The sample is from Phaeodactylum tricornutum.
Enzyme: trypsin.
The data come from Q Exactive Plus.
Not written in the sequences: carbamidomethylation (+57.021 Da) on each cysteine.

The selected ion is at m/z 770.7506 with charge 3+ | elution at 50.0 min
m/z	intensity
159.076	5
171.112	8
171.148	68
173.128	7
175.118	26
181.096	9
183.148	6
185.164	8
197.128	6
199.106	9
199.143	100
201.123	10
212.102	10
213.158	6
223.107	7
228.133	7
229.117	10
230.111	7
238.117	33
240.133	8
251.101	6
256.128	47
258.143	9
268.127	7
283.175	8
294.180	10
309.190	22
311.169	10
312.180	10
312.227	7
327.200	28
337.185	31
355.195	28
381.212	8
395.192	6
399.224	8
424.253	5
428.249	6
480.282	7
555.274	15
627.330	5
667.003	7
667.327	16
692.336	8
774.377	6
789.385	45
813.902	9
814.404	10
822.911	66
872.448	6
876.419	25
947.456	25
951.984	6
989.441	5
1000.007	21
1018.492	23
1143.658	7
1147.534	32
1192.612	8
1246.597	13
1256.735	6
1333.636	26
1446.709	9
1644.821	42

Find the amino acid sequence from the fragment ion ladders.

The neutral mass of the precursor (m/z 770.7506, 3+) is 2309.230 Da.

Starting from water plus a proton (19.018), the y series reads from the C-terminus:
y1 175.118: +156.100 = R
y2 312.180: +137.062 = H
y4 555.274: +243.094 = perhaps D + Q, or E + N, or G + W (order unknown)
y5 692.336: +137.062 = H
y6 789.385: +97.049 = P
y7 876.419: +87.034 = S
y8 947.456: +71.037 = A
y9 1018.492: +71.036 = A
y10 1147.534: +129.042 = E
y11 1246.597: +99.063 = V
y12 1333.636: +87.039 = S
y13 1446.709: +113.073 = L/I
y15 1644.821: +198.112 = perhaps P + T (order unknown)
Going from the last y ion to the whole peptide (MH+): 665.42 = an unassigned stretch

The b-ion series, read from the N-terminus, with a start of 1.007 (one proton):
b2 199.143: +198.136 = maybe V + V
b3 312.227: +113.084 = L/I

Between the cleavages of b 312.227 and y 1644.821, by the precursor mass: 354.20 = an unassigned stretch

What the steps support is (198.136 Da)L(354.20 Da)(198.112 Da)LSVEAASPH(243.094 Da)HR; they leave the rest open. L = Leu or Ile.

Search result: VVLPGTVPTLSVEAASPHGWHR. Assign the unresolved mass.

198.136: VV, 198.137 by calculation
354.20: PGTV, 354.190 by calculation
198.112: PT, 198.100 by calculation
243.094: GW, 243.101 by calculation
Whole peptide: calculated 2309.228 Da, measured 2309.230.

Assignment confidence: confident
Fragment annotation:
mz,ion
199.143,b2
171.148,a2
822.911,y15++
256.128,PGT internal
789.385,y6
1644.821,y15
238.117,PGT-H2O internal
1147.534,y10
355.195,PGTV internal
175.118,y1
1333.636,y12
876.419,y7
947.456,y8
1018.492,y9
1000.007,y19++
667.327,y12++
555.274,y4
1246.597,y11
312.180,y2
229.117,VE internal
814.404,y15-NH3++
201.123,TV internal
212.102,AAS-H2O internal
181.096,PT-H2O internal
813.902,y15-H2O++
199.106,PT internal
258.143,GTV internal
1446.709,y13
171.112,PT-CO internal
692.336,y5
240.133,GTV-H2O internal
399.224,TVPT internal
185.164,VL-CO internal
312.227,b3
230.111,AAS internal
173.128,TV-CO internal
667.003,y19+++
213.158,VL internal
872.448,y16++
197.128,VP internal
159.076,GT internal
627.330,PTLSVE internal